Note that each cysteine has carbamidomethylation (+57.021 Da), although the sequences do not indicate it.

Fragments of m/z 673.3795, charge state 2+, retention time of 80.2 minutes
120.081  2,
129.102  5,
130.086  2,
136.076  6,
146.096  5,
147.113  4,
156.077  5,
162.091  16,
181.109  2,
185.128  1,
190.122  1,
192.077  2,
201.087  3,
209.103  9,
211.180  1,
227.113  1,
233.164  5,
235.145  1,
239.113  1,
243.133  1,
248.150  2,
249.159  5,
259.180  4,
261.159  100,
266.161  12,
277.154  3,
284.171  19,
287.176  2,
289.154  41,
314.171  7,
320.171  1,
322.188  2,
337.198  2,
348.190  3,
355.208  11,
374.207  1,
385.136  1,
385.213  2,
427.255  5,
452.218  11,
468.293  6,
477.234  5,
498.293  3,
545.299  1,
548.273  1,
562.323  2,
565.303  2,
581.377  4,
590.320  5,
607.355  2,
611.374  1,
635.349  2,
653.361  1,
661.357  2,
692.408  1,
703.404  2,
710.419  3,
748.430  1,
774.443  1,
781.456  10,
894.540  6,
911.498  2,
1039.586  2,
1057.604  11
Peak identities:
* 147.113 = y(1) +K
* 284.171 = y(2) +H
* 355.208 = y(3) +A
* 468.293 = y(4) +L
* 581.377 = y(5) +L
* 710.419 = y(6) +E
* 781.456 = y(7) +A
* 894.540 = y(8) +I
* 1057.604 = y(9) +Y
* 289.154 = b(2) +[+26.0157]-YV
* 452.218 = b(3) +Y
* 565.303 = b(4) +I
* 129.102 = y(1)-H2O
* 130.086 = y(1)-NH3
* 266.161 = y(2)-H2O
* 337.198 = y(3)-H2O
* 692.408 = y(6)-H2O
* 1039.586 = y(9)-H2O
* 162.091 = a(1)
* 261.159 = a(2)
* 181.109 = AH-CO internal
* 185.128 = IA internal
* 201.087 = AE internal
* 209.103 = AH internal
* 243.133 = EL internal
* 249.159 = YI-CO internal
* 277.154 = YI internal
* 314.171 = IAE internal
* 322.188 = LAH internal
* 348.190 = YIA internal
* 427.255 = IAEL internal
* 477.234 = YIAE internal
* 136.076 = imm(Y)
Potential peptides: {"[+26.0157]-YVYIAELLAHK": 0.80}
Neutral mass: 1344.744 Da

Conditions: Cleaved with trypsin. The peptides were measured on Q Exactive.